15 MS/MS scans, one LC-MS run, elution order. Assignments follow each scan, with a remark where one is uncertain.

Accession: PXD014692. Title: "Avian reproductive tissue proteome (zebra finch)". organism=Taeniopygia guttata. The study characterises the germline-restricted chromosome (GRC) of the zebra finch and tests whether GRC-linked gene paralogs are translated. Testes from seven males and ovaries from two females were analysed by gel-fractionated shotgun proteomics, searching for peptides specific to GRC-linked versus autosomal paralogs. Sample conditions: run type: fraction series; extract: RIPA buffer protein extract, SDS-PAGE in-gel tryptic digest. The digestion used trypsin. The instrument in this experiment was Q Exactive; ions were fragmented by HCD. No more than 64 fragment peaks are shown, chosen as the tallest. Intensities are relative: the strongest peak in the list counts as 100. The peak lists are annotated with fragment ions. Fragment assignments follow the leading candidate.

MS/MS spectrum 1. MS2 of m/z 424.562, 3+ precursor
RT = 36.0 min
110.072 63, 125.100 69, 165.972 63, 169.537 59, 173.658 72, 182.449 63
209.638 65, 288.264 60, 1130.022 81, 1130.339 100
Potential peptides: unidentified

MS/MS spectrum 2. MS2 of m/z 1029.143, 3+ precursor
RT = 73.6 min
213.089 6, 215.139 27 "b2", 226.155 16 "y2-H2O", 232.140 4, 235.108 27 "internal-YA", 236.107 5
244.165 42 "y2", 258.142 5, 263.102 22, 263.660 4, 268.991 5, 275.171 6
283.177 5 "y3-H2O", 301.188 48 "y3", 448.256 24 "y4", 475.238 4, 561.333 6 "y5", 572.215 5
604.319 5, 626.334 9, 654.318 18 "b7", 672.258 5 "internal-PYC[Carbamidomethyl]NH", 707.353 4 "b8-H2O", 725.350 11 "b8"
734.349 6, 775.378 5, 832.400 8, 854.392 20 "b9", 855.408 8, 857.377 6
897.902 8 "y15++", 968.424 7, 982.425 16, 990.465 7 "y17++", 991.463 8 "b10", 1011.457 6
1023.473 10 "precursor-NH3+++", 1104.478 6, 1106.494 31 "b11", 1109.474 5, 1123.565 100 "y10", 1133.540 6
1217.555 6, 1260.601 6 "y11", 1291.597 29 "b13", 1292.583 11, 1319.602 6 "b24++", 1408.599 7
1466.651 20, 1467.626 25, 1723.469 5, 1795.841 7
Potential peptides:
#1 TLTSGGHAEHDGKPYC[Carbamidomethyl]NHPC[Carbamidomethyl]YAALFGPK - 90%
Chemical formula: C135H197N39O41S2; Explained intensity: 66%; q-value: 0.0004; From protein: Cysteine rich protein 1 (CRIP1, A0A674GSK1)

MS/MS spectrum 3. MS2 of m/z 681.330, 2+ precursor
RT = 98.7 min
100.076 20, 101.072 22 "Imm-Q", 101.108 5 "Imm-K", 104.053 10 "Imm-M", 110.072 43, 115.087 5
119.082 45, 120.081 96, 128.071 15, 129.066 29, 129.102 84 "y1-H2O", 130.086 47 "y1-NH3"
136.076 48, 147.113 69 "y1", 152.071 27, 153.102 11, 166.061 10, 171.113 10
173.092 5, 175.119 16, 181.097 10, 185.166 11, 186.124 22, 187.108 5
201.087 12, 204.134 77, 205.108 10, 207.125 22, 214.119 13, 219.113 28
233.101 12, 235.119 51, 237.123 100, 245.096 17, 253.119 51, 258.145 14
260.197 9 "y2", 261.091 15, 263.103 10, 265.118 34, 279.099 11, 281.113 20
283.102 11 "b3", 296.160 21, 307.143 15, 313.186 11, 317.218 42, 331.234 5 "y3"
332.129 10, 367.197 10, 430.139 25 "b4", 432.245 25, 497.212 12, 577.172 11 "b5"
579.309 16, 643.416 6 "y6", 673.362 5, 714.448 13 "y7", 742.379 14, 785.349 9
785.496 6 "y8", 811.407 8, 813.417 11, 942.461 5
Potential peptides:
#1 [Gln->pyro-Glu]-QGNM[Oxidation]M[Oxidation]AALQAALK - 90%
Chemical formula: C56H96N16O19S2; Explained intensity: 22%; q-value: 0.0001; From protein: Actin-related protein 2/3 complex subunit 5 (ARPC5, H0Z0A8)

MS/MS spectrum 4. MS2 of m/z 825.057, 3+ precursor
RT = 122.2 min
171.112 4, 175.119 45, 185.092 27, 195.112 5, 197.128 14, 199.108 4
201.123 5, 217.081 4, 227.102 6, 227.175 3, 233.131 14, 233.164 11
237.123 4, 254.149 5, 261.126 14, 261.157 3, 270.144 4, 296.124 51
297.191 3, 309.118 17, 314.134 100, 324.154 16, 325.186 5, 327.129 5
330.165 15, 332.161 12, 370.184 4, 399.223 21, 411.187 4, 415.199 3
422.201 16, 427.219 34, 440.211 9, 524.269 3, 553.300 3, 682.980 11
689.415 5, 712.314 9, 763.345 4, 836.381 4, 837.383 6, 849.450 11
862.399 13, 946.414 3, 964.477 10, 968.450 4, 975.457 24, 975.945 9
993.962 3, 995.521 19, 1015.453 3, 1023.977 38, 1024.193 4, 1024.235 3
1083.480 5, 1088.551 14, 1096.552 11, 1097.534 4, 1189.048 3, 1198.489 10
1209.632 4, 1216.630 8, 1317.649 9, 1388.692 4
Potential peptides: not identified

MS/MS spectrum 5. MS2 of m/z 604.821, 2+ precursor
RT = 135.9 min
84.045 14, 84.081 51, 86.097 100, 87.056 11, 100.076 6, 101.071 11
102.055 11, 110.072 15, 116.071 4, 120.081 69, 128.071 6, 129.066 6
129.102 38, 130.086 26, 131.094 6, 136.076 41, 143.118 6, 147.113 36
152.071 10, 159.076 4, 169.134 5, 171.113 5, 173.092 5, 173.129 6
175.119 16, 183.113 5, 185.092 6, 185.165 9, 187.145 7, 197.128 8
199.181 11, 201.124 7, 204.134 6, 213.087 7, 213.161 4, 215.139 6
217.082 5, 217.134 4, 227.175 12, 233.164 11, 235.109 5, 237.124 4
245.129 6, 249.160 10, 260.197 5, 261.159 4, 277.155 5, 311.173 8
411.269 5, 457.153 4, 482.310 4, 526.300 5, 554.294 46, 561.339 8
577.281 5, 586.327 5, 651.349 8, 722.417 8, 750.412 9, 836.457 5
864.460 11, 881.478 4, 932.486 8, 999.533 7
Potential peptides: no confident match

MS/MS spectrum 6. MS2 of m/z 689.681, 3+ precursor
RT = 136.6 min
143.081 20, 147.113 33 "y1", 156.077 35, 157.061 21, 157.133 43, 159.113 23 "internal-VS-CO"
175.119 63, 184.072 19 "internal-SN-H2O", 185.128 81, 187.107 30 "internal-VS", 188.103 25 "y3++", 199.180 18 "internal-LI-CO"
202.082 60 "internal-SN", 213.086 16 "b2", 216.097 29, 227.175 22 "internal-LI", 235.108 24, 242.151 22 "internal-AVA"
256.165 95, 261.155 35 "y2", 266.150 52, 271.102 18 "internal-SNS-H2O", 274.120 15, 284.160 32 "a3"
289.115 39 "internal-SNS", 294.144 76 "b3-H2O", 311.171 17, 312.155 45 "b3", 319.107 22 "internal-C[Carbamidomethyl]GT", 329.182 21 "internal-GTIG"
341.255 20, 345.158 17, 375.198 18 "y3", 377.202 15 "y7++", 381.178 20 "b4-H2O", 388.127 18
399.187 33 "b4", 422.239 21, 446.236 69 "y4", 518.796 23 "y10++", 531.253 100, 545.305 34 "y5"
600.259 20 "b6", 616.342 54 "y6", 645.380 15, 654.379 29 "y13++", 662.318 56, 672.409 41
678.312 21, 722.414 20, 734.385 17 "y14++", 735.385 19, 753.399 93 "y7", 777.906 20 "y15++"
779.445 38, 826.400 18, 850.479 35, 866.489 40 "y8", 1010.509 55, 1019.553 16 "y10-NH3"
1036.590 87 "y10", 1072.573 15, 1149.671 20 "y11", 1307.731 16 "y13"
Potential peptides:
#1 [Gln->pyro-Glu]-QTVSNSC[Carbamidomethyl]GTIGLIHAVANNK - 99%
Chemical formula: C86H143N27O30S; Explained intensity: 54%; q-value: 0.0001

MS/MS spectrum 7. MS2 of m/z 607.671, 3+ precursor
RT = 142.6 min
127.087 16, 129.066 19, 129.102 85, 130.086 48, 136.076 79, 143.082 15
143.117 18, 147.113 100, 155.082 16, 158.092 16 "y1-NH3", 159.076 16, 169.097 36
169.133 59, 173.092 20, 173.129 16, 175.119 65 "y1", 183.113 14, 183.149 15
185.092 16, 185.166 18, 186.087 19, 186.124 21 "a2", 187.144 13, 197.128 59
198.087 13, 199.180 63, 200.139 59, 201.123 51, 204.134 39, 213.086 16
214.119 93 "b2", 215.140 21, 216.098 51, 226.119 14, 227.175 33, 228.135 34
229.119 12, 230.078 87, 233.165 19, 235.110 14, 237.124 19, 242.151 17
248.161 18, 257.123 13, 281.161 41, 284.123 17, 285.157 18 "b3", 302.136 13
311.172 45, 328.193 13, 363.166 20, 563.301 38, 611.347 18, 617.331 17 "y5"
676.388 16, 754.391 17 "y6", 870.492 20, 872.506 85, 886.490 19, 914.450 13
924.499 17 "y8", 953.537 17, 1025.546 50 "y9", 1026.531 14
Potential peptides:
#1 VNAAVDLITGIHTNINR - 90%
Chemical formula: C78H133N25O25; Explained intensity: 16%; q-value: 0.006; From protein: Fatty acid synthase (FASN, H0Z0A4)

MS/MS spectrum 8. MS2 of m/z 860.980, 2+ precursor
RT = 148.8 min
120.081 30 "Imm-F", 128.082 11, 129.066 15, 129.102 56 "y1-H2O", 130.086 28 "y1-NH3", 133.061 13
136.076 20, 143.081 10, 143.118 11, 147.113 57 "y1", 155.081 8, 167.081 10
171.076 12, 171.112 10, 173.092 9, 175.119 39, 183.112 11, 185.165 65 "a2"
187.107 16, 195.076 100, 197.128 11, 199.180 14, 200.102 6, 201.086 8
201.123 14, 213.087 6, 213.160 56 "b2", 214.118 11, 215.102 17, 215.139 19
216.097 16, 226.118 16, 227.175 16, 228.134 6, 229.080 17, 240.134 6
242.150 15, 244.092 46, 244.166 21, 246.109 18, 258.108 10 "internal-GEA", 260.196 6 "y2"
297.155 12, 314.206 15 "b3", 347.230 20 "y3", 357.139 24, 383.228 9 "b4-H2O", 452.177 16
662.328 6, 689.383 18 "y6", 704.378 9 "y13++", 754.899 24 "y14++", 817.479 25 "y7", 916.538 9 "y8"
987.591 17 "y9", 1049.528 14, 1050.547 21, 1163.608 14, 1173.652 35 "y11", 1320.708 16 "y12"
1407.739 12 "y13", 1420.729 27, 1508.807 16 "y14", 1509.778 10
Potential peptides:
#1 VLTSFGEAVKNLDSIK - 99%
Chemical formula: C77H129N19O25; Explained intensity: 43%; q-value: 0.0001

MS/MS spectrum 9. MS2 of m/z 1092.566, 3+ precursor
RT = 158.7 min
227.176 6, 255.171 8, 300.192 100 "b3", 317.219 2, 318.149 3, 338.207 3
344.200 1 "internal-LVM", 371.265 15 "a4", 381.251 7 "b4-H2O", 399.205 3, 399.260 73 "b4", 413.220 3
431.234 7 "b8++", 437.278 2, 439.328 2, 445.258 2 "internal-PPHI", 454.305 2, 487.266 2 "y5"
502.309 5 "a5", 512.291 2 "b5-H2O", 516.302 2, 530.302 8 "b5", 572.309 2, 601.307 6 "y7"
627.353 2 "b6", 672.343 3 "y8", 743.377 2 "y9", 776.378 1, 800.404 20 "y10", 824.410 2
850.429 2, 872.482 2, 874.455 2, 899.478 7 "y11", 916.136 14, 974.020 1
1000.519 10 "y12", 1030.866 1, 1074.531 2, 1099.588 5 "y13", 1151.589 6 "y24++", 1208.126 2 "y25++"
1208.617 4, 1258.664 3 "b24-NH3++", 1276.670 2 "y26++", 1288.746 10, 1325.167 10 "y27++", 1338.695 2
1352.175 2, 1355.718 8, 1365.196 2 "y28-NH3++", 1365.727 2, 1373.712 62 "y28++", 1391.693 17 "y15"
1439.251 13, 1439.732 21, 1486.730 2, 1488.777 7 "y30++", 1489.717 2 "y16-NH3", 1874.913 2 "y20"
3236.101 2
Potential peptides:
#1 SVLVMPPHIAAERPLTGDYEVTVGAAGGPGASR - 99%
Chemical formula: C143H231N41O45S; Explained intensity: 75%; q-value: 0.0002; From protein: NAD(P)-binding domain-containing protein (A0A674H3V4)

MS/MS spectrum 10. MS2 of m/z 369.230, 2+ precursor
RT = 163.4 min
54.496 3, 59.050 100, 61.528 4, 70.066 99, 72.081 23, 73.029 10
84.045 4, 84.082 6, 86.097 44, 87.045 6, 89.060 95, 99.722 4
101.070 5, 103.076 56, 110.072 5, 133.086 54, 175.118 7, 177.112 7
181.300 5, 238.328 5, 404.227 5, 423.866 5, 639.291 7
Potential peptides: not identified

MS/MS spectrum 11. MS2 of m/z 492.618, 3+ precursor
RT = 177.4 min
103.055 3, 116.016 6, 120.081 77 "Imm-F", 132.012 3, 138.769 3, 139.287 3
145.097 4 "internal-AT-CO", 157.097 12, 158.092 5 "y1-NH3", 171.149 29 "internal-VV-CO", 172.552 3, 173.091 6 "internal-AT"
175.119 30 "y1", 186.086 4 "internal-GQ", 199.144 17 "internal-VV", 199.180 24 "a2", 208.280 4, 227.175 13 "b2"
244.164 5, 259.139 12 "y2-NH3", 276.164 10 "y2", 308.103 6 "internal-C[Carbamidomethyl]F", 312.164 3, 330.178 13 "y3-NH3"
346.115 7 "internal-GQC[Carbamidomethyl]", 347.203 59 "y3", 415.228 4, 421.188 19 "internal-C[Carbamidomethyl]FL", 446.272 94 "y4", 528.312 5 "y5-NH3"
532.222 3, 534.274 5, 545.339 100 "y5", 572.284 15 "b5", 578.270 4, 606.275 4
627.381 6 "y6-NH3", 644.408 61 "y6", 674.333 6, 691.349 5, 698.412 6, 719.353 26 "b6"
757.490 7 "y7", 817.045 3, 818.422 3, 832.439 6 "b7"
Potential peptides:
#1 LLGQC[Carbamidomethyl]FLVVVATR - 99%
Chemical formula: C67H114N18O17S; Explained intensity: 88%; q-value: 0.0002

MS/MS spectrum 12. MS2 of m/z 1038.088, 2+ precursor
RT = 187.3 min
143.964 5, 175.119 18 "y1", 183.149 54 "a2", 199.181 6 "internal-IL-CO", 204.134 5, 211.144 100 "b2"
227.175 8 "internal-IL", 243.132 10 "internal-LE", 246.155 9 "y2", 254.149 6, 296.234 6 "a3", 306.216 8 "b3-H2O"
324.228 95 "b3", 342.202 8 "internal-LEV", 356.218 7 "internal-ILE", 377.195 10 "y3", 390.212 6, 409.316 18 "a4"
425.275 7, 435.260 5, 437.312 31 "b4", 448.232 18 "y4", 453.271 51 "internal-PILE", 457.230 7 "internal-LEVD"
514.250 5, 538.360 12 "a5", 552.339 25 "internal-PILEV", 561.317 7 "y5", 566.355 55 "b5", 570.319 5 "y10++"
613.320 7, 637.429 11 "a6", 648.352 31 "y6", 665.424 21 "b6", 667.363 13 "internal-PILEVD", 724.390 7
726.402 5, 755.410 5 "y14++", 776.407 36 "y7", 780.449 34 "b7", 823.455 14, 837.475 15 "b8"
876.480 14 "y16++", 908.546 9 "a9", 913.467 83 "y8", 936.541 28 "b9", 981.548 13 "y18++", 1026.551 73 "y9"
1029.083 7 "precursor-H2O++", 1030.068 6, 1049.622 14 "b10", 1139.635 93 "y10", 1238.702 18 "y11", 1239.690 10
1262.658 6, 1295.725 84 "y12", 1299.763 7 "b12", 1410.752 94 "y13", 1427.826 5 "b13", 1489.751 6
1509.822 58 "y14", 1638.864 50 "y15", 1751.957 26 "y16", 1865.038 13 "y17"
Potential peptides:
#1 LPILEVDGVIIHQSLAMAR - 99%
Chemical formula: C93H159N25O26S; Explained intensity: 93%; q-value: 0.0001; From protein: Hematopoietic prostaglandin D synthase (HPGDS, H0YY59)

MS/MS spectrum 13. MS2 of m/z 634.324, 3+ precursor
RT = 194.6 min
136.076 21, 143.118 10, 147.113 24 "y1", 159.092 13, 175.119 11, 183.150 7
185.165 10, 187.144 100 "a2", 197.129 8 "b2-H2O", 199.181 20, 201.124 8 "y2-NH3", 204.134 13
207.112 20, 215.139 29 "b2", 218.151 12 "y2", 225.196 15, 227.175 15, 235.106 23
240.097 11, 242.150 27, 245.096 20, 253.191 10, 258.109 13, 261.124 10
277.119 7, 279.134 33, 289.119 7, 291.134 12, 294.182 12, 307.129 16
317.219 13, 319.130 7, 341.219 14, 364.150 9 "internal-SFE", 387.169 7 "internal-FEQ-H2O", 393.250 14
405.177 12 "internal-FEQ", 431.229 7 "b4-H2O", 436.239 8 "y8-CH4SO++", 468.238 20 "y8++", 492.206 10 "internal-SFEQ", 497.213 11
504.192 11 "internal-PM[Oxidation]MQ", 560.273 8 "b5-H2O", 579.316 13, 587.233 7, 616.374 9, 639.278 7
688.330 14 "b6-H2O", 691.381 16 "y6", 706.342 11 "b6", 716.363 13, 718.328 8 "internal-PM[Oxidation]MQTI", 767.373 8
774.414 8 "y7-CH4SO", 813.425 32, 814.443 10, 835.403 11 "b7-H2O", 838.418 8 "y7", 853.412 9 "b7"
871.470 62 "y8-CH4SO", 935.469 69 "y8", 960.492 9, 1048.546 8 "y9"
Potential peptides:
#1 TLSFEQFLPM[Oxidation]MQTIAK - 95%
Chemical formula: C86H137N19O25S2; Explained intensity: 49%; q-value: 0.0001

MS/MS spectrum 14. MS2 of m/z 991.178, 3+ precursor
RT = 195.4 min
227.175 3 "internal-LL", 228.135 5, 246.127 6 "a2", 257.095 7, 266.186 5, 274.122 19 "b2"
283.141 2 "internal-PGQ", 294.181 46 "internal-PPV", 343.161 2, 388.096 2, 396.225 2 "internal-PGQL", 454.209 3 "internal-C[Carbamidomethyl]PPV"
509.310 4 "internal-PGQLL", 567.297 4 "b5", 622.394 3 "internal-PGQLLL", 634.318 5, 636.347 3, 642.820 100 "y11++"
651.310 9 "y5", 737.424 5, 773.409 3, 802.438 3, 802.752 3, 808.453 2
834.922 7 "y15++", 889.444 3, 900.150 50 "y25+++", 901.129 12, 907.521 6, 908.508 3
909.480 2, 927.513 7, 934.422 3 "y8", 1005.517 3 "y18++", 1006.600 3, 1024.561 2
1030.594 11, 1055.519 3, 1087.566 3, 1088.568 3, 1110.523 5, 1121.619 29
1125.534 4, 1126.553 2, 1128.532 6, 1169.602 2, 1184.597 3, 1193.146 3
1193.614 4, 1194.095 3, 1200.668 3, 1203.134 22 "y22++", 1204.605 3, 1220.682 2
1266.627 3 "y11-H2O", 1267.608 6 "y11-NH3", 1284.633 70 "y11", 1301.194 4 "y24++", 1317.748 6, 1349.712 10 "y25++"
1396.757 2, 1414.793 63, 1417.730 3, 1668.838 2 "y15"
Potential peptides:
#1 LC[Carbamidomethyl]PPVPGQLLLDAVVDPPRPGEPSYER - 90%
Chemical formula: C133H211N35O40S; Explained intensity: 61%; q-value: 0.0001; From protein: Alanine aminotransferase 1 (LOC121469315, A0A674HH13)

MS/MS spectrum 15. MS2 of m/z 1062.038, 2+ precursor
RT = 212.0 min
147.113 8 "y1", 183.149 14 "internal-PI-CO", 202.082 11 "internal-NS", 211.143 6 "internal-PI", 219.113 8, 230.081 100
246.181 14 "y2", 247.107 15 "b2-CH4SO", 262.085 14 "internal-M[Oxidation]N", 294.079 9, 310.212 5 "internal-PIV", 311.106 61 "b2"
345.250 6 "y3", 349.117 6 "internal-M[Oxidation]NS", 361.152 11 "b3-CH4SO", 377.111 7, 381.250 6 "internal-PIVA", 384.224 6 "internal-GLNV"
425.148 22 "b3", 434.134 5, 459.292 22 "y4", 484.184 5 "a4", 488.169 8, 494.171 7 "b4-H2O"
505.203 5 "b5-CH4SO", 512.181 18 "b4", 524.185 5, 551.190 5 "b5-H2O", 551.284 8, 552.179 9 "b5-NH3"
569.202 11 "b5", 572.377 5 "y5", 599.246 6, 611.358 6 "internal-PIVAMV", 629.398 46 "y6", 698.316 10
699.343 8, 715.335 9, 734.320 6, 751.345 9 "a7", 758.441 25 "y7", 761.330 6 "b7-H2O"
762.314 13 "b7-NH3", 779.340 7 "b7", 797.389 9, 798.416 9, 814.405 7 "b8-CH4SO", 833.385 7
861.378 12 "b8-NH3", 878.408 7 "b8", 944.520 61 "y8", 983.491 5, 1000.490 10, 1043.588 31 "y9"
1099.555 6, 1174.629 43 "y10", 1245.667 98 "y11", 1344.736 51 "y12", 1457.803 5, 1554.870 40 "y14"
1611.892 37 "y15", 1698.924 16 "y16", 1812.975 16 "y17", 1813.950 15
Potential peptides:
#1 YM[Oxidation]NSGPIVAMVWEGLNVVK - 99%
Chemical formula: C96H151N23O27S2; Explained intensity: 76%; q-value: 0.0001